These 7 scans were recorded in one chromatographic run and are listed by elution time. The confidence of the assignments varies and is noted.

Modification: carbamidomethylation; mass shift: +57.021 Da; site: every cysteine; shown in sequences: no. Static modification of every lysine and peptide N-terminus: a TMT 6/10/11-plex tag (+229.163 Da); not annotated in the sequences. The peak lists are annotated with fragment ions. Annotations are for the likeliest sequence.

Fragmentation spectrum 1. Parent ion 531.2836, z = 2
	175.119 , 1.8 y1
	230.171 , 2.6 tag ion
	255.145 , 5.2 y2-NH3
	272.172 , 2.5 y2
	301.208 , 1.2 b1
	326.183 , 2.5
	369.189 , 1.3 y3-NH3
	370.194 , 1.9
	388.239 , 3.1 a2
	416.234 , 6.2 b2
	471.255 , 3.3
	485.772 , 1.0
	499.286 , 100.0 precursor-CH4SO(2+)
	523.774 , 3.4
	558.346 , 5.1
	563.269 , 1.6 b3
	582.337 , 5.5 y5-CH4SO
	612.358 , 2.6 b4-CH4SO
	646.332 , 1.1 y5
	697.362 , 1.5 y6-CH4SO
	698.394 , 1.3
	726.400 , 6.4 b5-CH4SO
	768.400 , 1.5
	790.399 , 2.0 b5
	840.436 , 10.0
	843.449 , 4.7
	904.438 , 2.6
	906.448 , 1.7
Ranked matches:
#1 ADM[+15.9949]INPR [90%]
Modifications: oxidation on M3
Calculated mass: 1060.5538 Da
Precursor error: -1.1 ppm
Share of listed intensity explained: 79%

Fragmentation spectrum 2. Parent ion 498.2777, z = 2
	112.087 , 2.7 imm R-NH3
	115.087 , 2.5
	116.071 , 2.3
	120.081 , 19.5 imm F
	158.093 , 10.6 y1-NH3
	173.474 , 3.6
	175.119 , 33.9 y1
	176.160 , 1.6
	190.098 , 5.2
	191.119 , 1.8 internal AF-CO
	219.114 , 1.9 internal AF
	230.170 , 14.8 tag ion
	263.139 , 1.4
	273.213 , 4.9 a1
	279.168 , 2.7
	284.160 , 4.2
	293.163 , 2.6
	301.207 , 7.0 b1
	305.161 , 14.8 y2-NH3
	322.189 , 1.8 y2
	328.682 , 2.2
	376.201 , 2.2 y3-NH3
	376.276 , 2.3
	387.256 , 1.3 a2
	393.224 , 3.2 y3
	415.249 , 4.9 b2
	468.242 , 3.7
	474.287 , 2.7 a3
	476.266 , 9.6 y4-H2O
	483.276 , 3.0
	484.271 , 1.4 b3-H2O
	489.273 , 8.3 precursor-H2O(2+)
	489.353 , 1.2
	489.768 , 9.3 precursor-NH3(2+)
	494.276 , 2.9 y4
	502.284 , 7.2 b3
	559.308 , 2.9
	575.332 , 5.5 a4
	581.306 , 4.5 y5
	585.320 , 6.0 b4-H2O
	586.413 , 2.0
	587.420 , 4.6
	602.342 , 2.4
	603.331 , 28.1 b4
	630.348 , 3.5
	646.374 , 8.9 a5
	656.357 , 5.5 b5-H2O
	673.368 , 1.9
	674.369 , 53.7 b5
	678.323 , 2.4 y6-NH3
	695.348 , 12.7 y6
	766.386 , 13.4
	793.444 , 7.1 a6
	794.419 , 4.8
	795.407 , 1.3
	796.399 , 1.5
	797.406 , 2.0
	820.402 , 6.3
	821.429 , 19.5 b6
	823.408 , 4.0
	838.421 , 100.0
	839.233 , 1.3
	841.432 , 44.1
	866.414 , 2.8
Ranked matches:
#1 ANSTAFR [95%]
Modifications: only the fixed ones
Calculated mass: 994.5399 Da
Precursor error: +1.0 ppm
Share of listed intensity explained: 57%

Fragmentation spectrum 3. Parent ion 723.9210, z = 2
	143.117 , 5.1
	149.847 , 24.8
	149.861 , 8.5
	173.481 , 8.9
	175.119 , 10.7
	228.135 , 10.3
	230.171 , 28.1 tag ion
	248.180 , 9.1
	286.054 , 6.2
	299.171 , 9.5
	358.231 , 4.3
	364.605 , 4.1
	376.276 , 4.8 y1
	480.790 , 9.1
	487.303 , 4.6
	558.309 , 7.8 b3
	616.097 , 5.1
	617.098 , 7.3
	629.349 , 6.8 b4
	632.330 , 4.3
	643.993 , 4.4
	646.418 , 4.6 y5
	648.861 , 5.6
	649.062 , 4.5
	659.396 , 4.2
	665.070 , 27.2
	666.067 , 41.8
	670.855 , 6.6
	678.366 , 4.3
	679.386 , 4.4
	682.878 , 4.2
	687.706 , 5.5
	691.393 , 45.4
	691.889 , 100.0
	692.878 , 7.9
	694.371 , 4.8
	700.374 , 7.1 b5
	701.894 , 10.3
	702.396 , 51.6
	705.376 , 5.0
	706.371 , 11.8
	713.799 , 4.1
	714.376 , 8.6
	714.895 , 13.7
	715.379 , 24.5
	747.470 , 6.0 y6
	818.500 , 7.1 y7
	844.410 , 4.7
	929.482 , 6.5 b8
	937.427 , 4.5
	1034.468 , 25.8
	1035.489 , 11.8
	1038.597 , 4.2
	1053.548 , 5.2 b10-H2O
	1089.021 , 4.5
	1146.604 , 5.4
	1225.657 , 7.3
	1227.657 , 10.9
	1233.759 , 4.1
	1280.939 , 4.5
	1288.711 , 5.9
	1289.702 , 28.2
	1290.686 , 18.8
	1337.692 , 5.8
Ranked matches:
#1 AQEAATGAAAK [70%]

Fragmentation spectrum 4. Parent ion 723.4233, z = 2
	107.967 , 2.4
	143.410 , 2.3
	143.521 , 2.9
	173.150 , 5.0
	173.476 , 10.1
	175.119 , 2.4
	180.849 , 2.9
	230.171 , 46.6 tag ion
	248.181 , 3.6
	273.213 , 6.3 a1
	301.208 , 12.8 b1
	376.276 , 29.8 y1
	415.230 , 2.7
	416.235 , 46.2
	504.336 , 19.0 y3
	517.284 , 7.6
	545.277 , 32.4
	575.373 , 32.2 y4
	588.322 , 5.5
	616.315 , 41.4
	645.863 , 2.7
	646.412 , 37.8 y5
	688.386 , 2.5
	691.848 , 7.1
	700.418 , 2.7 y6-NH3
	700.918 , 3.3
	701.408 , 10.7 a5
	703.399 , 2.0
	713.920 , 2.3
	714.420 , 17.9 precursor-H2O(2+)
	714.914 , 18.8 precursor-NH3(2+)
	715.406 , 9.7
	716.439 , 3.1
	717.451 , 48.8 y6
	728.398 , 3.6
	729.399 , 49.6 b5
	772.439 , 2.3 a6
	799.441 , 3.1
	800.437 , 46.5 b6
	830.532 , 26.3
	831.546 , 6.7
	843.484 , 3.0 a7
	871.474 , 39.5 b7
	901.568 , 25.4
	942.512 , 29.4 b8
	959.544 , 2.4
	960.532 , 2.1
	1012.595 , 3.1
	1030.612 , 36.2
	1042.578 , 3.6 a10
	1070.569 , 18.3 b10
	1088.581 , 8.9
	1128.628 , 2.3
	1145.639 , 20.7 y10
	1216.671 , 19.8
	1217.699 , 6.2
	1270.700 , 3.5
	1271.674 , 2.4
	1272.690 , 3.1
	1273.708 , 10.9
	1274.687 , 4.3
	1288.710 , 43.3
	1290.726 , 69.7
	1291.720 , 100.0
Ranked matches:
#1 AIEDAAAAGAK [75%]

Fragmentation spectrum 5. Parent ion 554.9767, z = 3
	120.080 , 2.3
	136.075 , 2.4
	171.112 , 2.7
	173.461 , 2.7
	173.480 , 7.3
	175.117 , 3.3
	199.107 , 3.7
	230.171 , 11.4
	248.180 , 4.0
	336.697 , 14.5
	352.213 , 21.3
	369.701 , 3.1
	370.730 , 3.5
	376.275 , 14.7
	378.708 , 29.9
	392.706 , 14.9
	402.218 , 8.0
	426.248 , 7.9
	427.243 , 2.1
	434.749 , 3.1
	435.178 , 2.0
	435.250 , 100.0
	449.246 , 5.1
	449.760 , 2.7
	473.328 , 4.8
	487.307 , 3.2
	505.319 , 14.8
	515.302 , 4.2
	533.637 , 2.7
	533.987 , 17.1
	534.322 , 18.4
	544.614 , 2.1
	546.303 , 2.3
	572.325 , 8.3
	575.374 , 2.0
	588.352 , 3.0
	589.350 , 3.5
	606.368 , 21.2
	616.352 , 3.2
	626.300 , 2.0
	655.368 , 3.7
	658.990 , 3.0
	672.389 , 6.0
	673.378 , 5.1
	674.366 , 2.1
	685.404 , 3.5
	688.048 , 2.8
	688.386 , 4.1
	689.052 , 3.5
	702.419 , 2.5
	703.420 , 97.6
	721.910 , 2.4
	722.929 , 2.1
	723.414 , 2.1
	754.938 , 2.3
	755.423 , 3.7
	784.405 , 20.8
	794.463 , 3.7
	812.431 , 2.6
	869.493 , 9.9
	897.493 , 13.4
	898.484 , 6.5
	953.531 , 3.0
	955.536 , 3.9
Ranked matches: no reliable match

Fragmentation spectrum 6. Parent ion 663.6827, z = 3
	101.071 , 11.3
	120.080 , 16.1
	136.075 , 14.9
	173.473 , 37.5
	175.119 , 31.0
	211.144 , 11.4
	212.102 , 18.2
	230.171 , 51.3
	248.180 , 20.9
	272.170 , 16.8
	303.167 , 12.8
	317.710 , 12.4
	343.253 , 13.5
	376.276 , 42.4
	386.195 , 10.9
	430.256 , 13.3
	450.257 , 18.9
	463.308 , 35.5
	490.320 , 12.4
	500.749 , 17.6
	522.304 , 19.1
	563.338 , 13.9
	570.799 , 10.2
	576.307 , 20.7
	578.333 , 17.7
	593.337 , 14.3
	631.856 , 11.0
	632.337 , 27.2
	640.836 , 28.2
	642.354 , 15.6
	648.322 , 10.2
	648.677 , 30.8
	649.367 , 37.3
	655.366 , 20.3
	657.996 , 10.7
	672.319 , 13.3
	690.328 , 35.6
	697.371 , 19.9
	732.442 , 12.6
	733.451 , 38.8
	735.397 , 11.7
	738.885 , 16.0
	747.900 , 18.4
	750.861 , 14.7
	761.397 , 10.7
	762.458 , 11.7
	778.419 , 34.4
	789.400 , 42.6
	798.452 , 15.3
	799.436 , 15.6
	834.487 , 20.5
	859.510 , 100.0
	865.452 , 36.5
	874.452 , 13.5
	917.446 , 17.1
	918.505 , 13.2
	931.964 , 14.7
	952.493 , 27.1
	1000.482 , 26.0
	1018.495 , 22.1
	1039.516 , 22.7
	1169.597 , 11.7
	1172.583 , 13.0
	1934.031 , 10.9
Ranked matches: unidentified

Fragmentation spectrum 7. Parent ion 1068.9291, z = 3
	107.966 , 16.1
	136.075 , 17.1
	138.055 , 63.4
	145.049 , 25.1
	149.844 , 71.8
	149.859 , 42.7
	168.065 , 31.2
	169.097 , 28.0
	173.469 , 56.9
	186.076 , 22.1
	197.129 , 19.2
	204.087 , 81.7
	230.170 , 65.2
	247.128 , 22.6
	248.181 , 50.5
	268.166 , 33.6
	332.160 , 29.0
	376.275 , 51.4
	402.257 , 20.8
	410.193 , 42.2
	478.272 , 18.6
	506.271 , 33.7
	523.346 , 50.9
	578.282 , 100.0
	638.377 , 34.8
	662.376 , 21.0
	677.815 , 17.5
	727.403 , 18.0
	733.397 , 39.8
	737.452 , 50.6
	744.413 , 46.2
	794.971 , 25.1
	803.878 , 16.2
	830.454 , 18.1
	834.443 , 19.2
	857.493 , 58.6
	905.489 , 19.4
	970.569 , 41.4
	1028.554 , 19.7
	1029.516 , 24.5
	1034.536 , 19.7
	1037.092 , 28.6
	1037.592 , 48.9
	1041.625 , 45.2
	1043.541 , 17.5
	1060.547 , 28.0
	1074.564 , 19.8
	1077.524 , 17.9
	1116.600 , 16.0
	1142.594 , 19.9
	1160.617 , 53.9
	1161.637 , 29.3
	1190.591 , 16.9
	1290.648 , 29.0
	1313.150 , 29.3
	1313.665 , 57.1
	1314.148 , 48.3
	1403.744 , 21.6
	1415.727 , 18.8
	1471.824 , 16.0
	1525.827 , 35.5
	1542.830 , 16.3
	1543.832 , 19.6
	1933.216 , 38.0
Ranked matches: unidentified

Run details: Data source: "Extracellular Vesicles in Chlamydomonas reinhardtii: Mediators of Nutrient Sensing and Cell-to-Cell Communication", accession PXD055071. The sample was taken from Chlamydomonas reinhardtii. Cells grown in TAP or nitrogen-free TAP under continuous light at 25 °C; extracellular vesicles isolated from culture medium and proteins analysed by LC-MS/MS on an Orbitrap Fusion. Recorded for this sample: material: extracellular vesicles from culture medium. The protease here was trypsin. Instrument: Orbitrap Fusion (fragmentation by HCD).